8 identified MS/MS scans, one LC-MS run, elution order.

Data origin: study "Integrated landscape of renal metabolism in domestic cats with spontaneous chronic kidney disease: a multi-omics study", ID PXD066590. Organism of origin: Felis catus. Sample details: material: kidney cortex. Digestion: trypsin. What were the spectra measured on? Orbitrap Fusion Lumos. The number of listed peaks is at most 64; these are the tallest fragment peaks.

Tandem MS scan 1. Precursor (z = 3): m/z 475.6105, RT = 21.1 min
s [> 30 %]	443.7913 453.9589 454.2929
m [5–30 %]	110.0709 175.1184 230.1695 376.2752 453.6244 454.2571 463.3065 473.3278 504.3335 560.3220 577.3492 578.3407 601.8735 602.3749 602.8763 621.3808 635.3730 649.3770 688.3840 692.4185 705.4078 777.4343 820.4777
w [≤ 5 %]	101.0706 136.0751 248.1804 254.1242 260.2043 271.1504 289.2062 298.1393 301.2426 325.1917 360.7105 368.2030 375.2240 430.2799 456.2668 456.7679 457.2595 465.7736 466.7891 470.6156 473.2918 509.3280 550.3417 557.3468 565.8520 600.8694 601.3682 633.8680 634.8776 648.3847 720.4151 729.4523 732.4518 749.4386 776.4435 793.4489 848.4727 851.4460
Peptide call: NRPPLAAGANSK[TMT6plex], near certain, 99%
Precursor mass error: -0.1 ppm | Explained intensity: 30% | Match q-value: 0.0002
Peaks accounted for:
cleaved tag: 230.17
b2-NH3: 254.12
b2: 271.15
b6 2+: 325.19
b7 2+: 360.71
b3: 368.20
y1: 376.28
y2: 463.31
a5: 550.34
y3: 577.35
b5: 578.34
a6: 621.38
y4: 648.38
b6: 649.38
y5-NH3: 688.38
a7: 692.42
y5: 705.41
b7: 720.42
a8: 749.44
y6: 776.44
b8: 777.43
a9: 820.48
b9: 848.47

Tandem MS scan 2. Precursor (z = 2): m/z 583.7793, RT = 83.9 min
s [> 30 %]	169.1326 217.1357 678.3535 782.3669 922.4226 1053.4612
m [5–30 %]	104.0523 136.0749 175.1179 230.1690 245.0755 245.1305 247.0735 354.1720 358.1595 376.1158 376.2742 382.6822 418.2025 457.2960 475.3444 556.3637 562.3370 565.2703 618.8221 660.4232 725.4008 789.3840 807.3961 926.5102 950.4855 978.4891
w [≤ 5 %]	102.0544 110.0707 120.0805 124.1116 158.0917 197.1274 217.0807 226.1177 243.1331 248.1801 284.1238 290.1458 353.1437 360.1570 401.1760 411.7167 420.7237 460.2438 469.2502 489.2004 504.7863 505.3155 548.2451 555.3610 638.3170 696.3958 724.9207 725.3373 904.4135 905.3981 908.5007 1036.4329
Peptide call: IMDELFQDR, near certain, 99%
Precursor mass error: +0.2 ppm | Explained intensity: 58% | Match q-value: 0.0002
Peaks accounted for:
imm. E: 102.05
imm. M: 104.05
imm. F: 120.08
y1-NH3: 158.09
y1: 175.12
int DE-CO: 217.08
a2: 217.14
int EL: 243.13
int DE: 245.08
b2: 245.13
int MD: 247.07
y2: 290.15
int DEL: 358.16
b3: 360.16
int MDE: 376.12
y3-NH3: 401.18
y3: 418.20
b4: 489.20
y4-NH3: 548.25
y4: 565.27
y5: 678.35
y6-H2O: 789.38
y6: 807.40
y7-H2O: 904.41
y7-NH3: 905.40
y7: 922.42
y8-NH3: 1036.43
y8: 1053.46

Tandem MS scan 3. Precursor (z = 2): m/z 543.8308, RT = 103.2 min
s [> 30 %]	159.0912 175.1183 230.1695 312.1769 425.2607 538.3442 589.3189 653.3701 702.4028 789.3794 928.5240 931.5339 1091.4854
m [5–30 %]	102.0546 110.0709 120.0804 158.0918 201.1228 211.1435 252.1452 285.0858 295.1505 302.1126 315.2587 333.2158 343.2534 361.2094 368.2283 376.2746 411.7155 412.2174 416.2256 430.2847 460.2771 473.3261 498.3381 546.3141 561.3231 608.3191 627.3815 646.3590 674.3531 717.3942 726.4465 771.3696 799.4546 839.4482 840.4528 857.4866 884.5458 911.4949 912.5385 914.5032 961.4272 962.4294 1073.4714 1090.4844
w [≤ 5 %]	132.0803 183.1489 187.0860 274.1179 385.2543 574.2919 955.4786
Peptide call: [TMT6plex]-MVELPLR, near certain, 99%
Precursor mass error: +0.1 ppm | Explained intensity: 32% | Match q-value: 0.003
Peaks accounted for:
imm. E: 102.05
y1-NH3: 158.09
y1: 175.12
cleaved tag: 230.17
a1: 333.22
b1: 361.21
y3-NH3: 368.23
y3: 385.25
b2: 460.28
y4: 498.34
a3: 561.32
b3: 589.32
y5: 627.38
b4: 702.40
y6: 726.45
b5: 799.45
a6: 884.55
b6: 912.54

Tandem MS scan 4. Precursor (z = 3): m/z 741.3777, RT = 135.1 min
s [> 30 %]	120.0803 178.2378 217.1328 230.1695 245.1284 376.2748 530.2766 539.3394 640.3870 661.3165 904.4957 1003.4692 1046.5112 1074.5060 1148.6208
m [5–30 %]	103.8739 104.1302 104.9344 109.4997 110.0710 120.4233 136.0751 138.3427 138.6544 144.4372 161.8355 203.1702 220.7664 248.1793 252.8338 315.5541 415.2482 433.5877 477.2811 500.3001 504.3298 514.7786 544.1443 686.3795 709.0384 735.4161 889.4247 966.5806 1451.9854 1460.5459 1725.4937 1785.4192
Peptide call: [TMT6plex]-GQN[Deamidated]MLDGGAPFYTTYK[TMT6plex], near certain, 98%
Precursor mass error: -0.8 ppm | Explained intensity: 66% | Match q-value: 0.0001
Peaks accounted for:
imm. F: 120.08
imm. Y: 136.08
int PF-CO: 217.13
cleaved tag: 230.17
int PF: 245.13
y1: 376.27
b2: 415.25
b3: 530.28
y2: 539.34
y3: 640.39
b4: 661.32
b6: 889.42
y5: 904.50
b8: 1003.47
a9: 1046.51
b9: 1074.51
y7: 1148.62

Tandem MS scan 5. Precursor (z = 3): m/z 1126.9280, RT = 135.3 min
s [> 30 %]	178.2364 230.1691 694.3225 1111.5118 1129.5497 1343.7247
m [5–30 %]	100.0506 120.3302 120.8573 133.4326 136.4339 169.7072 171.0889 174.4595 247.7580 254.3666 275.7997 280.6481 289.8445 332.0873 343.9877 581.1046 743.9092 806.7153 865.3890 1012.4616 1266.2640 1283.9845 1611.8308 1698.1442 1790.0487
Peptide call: [TMT6plex]-GYEN[Deamidated]GNFVGPTIISNVK[TMT6plex]PTMTC[Carbamidomethyl]YK[TMT6plex], very likely, 85%; or something else, long shot, 15%
Precursor mass error: +0.4 ppm | Explained intensity: 41% | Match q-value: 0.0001
Peaks accounted for:
cleaved tag: 230.17
b4: 694.32
y8 2+: 743.91
b6: 865.39
b7: 1012.46
b8: 1111.51
y7: 1129.55

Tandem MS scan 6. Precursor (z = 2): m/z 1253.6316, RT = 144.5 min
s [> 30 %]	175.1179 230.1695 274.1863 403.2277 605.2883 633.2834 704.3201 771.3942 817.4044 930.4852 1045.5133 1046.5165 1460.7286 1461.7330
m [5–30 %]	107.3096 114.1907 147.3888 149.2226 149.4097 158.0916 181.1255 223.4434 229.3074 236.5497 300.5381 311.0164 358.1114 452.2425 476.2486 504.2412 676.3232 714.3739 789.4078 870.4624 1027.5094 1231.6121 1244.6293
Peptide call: [TMT6plex]-GGC[Carbamidomethyl]EAILDTGTSLMVGPVDEVR with an M+1 precursor, near certain, 99%
Explained intensity: 83% | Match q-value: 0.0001
Peaks accounted for:
y1-NH3: 158.09
y1: 175.12
cleaved tag: 230.17
y2: 274.19
y3: 403.23
a3: 476.25
b3: 504.24
a4: 605.29
b4: 633.28
a5: 676.32
b5: 704.32
y6: 714.37
y7: 771.39
a6: 789.41
b6: 817.40
y8: 870.46
b7: 930.49
b8-H2O: 1027.51
b8: 1045.51
b8 M+1: 1046.52
y14: 1460.73
y14 M+1: 1461.73

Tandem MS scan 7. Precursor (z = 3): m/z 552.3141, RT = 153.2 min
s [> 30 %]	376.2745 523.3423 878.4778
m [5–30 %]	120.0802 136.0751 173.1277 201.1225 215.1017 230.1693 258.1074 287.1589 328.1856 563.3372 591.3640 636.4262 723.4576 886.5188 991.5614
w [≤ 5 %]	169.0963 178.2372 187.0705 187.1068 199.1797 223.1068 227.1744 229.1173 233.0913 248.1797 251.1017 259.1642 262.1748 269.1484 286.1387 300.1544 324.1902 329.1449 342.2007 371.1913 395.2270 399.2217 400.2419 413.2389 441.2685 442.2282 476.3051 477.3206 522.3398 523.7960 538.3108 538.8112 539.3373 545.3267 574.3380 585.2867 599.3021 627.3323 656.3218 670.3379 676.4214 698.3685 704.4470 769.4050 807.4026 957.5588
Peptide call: VDIIADAAYSIFK[TMT6plex], near certain, 99%
Precursor mass error: +1.5 ppm | Explained intensity: 70% | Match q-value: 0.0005
Peaks accounted for:
imm. F: 120.08
imm. Y: 136.08
int SI-CO: 173.13
int AD: 187.07
a2: 187.11
int II-CO: 199.18
int SI: 201.12
b2: 215.10
int YS-CO: 223.11
int II: 227.17
int DI: 229.12
cleaved tag: 230.17
int YS-H2O: 233.09
int YS: 251.10
int ADA: 258.11
y2 2+: 262.17
int IAD: 300.15
b3: 328.19
int ADAA: 329.14
int DII: 342.20
int IADA: 371.19
y1: 376.27
int DIIA: 413.24
b4: 441.27
y2: 523.34
b6: 627.33
y3: 636.43
b7: 698.37
y4: 723.46
b8: 769.41
y5: 886.52
y6: 957.56

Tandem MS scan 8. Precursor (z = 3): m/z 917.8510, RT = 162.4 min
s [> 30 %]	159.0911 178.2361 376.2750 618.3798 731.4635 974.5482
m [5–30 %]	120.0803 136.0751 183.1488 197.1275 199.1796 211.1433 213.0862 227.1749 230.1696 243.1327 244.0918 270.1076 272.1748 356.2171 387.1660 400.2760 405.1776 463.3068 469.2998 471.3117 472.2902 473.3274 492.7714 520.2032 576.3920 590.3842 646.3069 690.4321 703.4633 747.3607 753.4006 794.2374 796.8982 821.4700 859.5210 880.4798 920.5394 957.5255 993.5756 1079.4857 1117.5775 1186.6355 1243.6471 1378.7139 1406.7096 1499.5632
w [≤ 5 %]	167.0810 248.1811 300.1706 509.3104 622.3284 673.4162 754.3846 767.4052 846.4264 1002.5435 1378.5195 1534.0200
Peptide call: LLEIIPSQYSSLTTIATVMNLSK[TMT6plex], very likely, 90%
Precursor mass error: -1.1 ppm | Explained intensity: 22% | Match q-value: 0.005
Peaks accounted for:
imm. Y: 136.08
a2: 199.18
b2: 227.17
cleaved tag: 230.17
b3: 356.22
y1: 376.28
y2: 463.31
b4: 469.30
y3: 576.39
y4: 690.43
y5: 821.47
y6: 920.54